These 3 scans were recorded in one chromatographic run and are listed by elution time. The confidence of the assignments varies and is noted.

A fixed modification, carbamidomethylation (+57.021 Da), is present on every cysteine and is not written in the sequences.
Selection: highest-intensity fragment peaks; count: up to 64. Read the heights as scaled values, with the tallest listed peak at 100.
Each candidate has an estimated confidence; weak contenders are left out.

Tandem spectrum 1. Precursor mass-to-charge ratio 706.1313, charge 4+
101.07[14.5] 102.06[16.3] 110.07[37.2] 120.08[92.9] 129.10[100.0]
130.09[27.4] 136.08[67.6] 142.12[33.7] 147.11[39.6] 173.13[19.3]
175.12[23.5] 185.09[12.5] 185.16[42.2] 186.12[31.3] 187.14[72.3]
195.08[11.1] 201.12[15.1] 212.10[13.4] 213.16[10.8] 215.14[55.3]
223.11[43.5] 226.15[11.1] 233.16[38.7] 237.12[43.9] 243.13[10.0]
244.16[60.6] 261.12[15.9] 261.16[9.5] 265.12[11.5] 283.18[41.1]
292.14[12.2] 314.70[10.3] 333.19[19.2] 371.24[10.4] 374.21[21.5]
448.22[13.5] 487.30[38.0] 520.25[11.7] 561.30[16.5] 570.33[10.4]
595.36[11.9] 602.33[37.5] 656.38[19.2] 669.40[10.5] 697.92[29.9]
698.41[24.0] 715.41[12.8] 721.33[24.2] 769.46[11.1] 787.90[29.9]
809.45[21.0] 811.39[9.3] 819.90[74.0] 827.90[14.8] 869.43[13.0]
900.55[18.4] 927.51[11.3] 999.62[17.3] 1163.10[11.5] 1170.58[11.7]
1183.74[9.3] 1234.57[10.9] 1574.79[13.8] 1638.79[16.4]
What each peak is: 175.12 is y1 +R; 487.30 is y4 +IQA; 602.33 is y5 +D; 715.41 is y6 +L; 1234.57 is y10; 1638.79 is y14; 819.90 is y14^2+; 869.43 is y15^2+ +V; 1163.10 is y20^2+; 215.14 is b2 +IT; 669.40 is b13^2+; 1170.58 is y10-64; 1574.79 is y14-64; 787.90 is y14-64^2+; 811.39 is y14-17^2+; 187.14 is a2; 283.18 is PGK internal; 292.14 is PGH internal; 374.21 is PYI internal; 520.25 is PGHLD internal; 656.38 is PGKPYI internal; 101.07 is immonium Q; 102.06 is immonium E; 110.07 is immonium H; 136.08 is immonium Y
Peptide call: ITPGKPYILTVPGHLDEM(ox)QLDIQAR (strong, 90%)

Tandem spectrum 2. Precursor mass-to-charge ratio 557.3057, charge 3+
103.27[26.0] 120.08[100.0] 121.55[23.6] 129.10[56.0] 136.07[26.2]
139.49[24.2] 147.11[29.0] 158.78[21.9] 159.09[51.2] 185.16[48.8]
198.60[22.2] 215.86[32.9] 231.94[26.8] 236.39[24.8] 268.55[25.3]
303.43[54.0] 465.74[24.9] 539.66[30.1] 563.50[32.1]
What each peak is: nothing assigned
Peptide call: no peptide assigned

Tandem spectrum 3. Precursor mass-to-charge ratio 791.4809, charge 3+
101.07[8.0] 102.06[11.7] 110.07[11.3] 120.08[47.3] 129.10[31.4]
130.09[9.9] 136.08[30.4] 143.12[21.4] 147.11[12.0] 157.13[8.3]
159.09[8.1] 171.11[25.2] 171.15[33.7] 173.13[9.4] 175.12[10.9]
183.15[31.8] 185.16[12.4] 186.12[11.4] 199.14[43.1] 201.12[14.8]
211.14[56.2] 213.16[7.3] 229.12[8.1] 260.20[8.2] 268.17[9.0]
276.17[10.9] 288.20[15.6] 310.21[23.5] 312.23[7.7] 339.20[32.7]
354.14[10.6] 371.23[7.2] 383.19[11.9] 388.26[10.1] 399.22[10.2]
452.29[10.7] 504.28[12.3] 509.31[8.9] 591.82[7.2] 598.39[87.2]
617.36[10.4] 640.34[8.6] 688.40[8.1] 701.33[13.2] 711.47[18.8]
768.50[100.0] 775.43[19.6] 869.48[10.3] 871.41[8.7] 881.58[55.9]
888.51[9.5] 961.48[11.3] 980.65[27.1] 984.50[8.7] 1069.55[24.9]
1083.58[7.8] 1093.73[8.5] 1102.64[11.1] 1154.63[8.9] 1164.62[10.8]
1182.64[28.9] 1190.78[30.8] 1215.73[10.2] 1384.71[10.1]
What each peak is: 147.11 is y1 +K; 260.20 is y2 +L; 388.26 is y3 +Q; 598.39 is y5 +PL; 711.47 is y6 +L; 768.50 is y7 +G; 881.58 is y8 +L; 980.65 is y9 +V; 1093.73 is y10 +L; 1190.78 is y11 +P; 199.14 is b2 +VV; 312.23 is b3 +L; 1069.55 is b12; 1182.64 is b13 +L; 129.10 is y1-18; 130.09 is y1-17; 371.23 is y3-17; 1164.62 is b13-18; 171.15 is a2; 143.12 is GL-28 internal; 171.11 is GL internal; 173.13 is LS-28 internal; 183.15 is LP-28 internal; 185.16 is VL-28 internal; 201.12 is LS internal; 211.14 is LP internal; 213.16 is VL internal; 229.12 is LD internal; 268.17 is PGL internal; 310.21 is PLV internal; 339.20 is PLQ internal; 383.19 is PGLD internal; 399.22 is GLDL internal; 452.29 is LPLQ internal; 101.07 is immonium Q
Peptide call: VVLSSGSGPGLDLPLVLGLPLQLK (very strong, 99%)

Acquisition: Species in the dataset: Homo sapiens and Mycobacterium tuberculosis H37Rv. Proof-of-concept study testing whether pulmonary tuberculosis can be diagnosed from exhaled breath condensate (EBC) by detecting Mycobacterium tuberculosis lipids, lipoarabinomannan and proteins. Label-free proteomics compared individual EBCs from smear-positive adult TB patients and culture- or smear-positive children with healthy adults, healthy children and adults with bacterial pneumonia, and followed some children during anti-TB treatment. The sample: material: exhaled breath condensate; extract: total protein, trypsin digest. Digestion: trypsin. The mass spectrometer was Q Exactive HF-X.